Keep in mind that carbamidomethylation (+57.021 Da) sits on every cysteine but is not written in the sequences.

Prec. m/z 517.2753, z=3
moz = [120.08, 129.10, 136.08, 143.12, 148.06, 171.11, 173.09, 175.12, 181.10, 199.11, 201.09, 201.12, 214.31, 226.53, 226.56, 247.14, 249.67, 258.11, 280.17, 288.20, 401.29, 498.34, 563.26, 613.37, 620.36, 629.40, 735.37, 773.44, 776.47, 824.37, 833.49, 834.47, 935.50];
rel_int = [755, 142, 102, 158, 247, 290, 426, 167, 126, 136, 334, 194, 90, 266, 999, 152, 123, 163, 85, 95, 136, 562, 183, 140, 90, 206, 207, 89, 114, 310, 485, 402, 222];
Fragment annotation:
- immonium F, 120.08
- immonium Y, 136.08
- y1, 175.12
- y4²⁺, 249.67
- y2, 288.20
- y3, 401.29
- y4, 498.34
- b5, 563.26
- y5, 613.37
- b7, 824.37
Top hit: GREGYFNIDPILR - confident
Modified residues: none; Precursor mass error: -0.5 ppm; Bonds covered: 7 of 12; Observed mass: 1548.804 Da; Stretches of unproven order: G1-Y5, F6-N7
Looks chimeric with: AEGFLEVIR (2+, m/z 517.29): b2 201.09, b3 258.11, y5 629.40, y6 776.47, y7 833.49

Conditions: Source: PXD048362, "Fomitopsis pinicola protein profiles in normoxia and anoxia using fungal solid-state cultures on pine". In terms of species, the sample is from Fomitopsis pinicola. Protease for the digest: trypsin. The instrument used was Orbitrap Exploris 480.